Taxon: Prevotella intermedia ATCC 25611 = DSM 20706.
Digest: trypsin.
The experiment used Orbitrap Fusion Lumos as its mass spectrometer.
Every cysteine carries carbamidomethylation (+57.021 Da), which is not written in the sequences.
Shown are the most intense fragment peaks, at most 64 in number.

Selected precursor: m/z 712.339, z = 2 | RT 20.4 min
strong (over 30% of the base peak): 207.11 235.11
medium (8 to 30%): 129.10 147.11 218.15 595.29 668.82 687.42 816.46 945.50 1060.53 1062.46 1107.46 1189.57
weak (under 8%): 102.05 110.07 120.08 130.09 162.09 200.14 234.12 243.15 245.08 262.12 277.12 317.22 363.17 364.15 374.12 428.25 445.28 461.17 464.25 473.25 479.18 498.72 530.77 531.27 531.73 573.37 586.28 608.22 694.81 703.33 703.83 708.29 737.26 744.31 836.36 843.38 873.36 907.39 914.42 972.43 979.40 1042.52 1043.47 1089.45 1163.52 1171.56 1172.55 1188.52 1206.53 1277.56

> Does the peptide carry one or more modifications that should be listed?
None.

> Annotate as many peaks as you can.
147.11,y1 +K
218.15,y2 +A
317.22,y3 +V
445.28,y4 +Q
573.37,y5 +K
687.42,y6 +N
816.46,y7 +E
945.50,y8 +E
473.25,y8^2+
1060.53,y9 +D
530.77,y9^2+
1189.57,y10 +E
595.29,y10^2+
668.82,y11^2+ +F
235.11,b2 +SF
364.15,b3 +E
479.18,b4 +D
608.22,b5 +E
737.26,b6 +E
979.40,b8 +NK
1107.46,b9 +Q
1206.53,b10 +V
1277.56,b11 +A
129.10,y1-H2O
130.09,y1-NH3
200.14,y2-H2O
428.25,y4-NH3
464.25,y8-H2O^2+
1042.52,y9-H2O
1171.56,y10-H2O
1172.55,y10-NH3
586.28,y10-H2O^2+
461.17,b4-H2O
1089.45,b9-H2O
1188.52,b10-H2O
207.11,a2
703.33,precursor-H2O^2+
703.83,precursor-NH3^2+
243.15,internal NK
245.08,internal ED
277.12,internal FE
374.12,internal EDE
102.05,Imm-E
120.08,Imm-F
531.27,y9^2+ 13C

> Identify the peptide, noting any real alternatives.
SFEDEENKQVAK (0.99)

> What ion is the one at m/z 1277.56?
Ion: b11. m/z: 1277.56. Corresponds to the first 11 residues (SFEDEENKQVA), charge 1+.

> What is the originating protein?
Hydrophobe/amphiphile efflux-1 family RND transporter (CTM46_04675, A0A2D3LJT1), residues 1058 to 1069; it is shared, with other genes numbering 12.

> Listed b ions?
b2, b3, b4, b5, b6, b8, b9, b10 and b11.